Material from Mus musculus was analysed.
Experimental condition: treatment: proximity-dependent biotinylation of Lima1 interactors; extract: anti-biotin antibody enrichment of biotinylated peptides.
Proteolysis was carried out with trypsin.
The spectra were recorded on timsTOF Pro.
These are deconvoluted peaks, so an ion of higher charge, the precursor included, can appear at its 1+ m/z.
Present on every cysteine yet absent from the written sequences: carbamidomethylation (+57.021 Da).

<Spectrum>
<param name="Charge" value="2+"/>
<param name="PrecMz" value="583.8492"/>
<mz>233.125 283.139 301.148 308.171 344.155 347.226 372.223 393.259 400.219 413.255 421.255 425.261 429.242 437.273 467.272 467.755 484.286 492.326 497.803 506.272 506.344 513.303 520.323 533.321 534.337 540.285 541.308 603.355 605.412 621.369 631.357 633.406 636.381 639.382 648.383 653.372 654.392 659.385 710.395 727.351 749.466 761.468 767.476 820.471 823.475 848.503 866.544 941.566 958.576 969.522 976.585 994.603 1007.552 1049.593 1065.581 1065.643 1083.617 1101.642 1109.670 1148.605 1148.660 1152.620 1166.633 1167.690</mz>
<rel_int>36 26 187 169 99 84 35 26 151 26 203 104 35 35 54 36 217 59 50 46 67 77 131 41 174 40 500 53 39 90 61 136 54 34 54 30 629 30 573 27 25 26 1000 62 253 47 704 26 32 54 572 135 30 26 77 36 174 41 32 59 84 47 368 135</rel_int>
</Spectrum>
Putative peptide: TAQVLIGHISK
Reliability: confident
Formula: C52H91N15O15; Monoisotopic mass: 1165.6819 Da; Intensity explained: 60%; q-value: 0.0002; Protein: General transcription factor 3C polypeptide 4 (Gtf3c4, Q8BMQ2); Observed mass: 1165.684 Da; Order taken from the database: S10-K11
Fragment matches: 283.14 b3-H2O+ | 301.15 b3+ | 308.17 int(IGH) | 347.23 y3+ | 372.22 a4+ | 400.22 b4+ | 421.26 int(LIGH) | 425.26 y8-NH3++ | 467.27 b9++ | 484.29 y4+ | 497.80 y9++ | 513.30 b5+ | 533.32 y10++ | 541.31 y5+ | 636.38 y6-H2O+ | 654.39 y6+ | 749.47 y7-H2O+ | 767.48 y7+ | 820.47 b8+ | 866.54 y8+ | 976.59 y9-H2O+ | 994.60 y9+ | 1065.64 y10+